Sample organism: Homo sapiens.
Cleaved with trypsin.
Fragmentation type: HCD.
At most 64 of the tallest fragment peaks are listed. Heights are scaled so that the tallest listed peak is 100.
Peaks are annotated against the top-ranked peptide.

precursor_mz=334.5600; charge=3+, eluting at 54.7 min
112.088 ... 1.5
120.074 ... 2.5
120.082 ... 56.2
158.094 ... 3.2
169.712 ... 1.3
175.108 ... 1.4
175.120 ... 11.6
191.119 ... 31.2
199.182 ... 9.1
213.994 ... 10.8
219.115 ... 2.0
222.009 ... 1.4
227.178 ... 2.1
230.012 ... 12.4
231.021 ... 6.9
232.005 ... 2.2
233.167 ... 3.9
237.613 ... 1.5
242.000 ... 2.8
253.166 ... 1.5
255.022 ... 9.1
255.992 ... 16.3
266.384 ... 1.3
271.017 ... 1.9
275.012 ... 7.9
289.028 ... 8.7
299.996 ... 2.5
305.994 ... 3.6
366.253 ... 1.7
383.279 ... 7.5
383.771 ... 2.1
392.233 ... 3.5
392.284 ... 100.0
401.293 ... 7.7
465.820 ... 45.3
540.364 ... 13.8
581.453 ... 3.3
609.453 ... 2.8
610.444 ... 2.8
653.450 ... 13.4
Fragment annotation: immonium R-NH3 (112.088), immonium F (120.082), y(1)-NH3 (158.094), y(1) (175.120), a(2) (191.119), int. LI-CO (199.182), b(2) (219.115), int. LI (227.178), y(3)-H2O (383.279), y(6)-NH3++ (383.771), y(6)++ (392.284), y(3) (401.293), y(7)++ (465.820), y(4)-NH3 (540.364), y(5)-NH3 (653.450)
Rank 1: AFLIRLLR (85%); something else (15%)
Modified residues: none; Formula: C48H84N14O9; Explained intensity: 73%; Backbone bonds with an ion: 4 of 7; Taxon: Homo sapiens; Precursor neutral mass: 1000.658 Da